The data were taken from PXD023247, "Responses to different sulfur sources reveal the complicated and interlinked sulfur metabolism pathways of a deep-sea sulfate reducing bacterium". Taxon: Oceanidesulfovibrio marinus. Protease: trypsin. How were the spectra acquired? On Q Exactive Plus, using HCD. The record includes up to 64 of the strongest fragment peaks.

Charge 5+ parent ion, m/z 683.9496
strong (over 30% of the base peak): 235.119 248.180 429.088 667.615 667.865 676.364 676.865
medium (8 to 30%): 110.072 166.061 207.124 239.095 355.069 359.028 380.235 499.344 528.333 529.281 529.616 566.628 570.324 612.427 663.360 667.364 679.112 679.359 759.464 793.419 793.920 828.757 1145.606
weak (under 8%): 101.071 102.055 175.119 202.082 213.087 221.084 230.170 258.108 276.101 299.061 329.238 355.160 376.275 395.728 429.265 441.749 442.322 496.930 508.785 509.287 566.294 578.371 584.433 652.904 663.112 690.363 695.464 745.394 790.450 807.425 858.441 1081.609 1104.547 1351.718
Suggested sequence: (+229.16)-QAVPAGEAANDLETPM(+15.99)ISPWSTNPDTTK(+229.16) (tentative, 60%)
Fragment matches:
ion	m/z
imm(Q)	101.071
imm(E)	102.055
whole tag	230.170
y1	376.275
y5^2+	395.728
b2	429.265
b3	528.333
y3	578.371
y4-NH3	676.364
y5	790.450